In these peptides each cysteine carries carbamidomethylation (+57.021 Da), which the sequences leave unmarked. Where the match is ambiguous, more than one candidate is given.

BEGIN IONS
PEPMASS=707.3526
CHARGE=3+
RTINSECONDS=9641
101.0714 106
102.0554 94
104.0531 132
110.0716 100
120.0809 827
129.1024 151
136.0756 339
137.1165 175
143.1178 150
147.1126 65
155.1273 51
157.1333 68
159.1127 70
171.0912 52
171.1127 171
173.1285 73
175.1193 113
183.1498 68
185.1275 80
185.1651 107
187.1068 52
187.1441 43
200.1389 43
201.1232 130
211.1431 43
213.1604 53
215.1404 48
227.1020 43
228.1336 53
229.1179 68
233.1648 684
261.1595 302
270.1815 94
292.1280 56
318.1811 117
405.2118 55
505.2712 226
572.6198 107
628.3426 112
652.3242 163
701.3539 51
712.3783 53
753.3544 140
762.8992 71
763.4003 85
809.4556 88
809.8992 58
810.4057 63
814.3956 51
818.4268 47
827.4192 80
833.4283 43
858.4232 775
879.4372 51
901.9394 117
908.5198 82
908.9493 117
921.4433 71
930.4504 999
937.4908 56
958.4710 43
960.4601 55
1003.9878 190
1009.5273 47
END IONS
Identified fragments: 175.1193 y1, 652.3242 y10(2+), 753.3544 y12(2+), 809.8992 y13(2+), 858.4232 y14(2+), 901.9394 y15(2+), 930.4504 y16(2+), 1003.9878 y17(2+), 261.1595 b2, 318.1811 b3, 405.2118 b4, 908.9493 b16(2+), 921.4433 y16-H2O(2+), 233.1648 a2, 701.3539 prec-H2O(3+), 173.1285 internal LS-CO, 183.1498 internal PL-CO, 201.1232 internal LS, 211.1431 internal PL, 292.1280 internal FGS, 102.0554 imm(E), 120.0809 imm(F), 136.0756 imm(Y), 810.4057 y13(2+) iso1
First choice: LFGSPLSDYYAYSPVRER - 0.99
Mods: none
Calculated mass: 2119.0375 Da
Error: -0.7 ppm
Backbone bonds with an ion: 9 of 17
Protein match: GDH/6PGL endoplasmic bifunctional protein (H6PD, O95479)
Position in protein: 438-455
Species: Homo sapiens
Observed mass: 2119.036 Da
Residues the ladder does not order: S7-D8, Y9-R16

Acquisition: The sample comes from Homo sapiens. Recorded for this sample: material: prostate tissue (FFPE radical prostatectomy); extract: whole cell protein extract, SAX fractionated; method: Super-SILAC spike-in reference, Q Exactive. The proteins had been digested by trypsin. For these spectra the fragmentation method was HCD.